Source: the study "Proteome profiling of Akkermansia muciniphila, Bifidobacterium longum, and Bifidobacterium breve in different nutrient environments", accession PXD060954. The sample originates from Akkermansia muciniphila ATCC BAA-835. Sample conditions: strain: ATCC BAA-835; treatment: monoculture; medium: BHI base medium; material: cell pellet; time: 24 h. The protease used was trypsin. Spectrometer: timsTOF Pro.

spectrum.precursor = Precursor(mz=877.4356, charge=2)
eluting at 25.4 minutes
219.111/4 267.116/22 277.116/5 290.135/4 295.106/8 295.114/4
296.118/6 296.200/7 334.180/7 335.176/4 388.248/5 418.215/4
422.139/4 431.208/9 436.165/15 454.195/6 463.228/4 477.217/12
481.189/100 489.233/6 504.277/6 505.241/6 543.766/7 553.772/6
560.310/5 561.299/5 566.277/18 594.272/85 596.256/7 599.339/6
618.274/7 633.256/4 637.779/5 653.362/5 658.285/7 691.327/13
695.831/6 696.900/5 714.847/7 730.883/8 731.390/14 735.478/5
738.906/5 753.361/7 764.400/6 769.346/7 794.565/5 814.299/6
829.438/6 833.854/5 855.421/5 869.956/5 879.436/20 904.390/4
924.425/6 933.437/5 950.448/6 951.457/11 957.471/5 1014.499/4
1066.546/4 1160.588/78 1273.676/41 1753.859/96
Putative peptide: YMWLPIQFDGDQIK
Confidence: high
Calculated mass: 1752.8545 Da
Intensity explained: 59%
Backbone bonds with an ion: 6 of 13
Taxon: Akkermansia muciniphila
Neutral mass: 1752.857 Da
Stretches of unproven order: Y1-M2, Q7-D9, G10-K14
What each peak is: 481.189 = b3+ | 1753.859 = p+ | 594.272 = b4+ | 1160.588 = y10+ | 1273.676 = y11+ | 267.116 = a2+ | 566.277 = a4+ | 691.327 = b5+ | 431.208 = internal-MWL | 950.448 = y8+ | 933.437 = y8-NH3+ | 560.310 = y5+ | 295.114 = b2+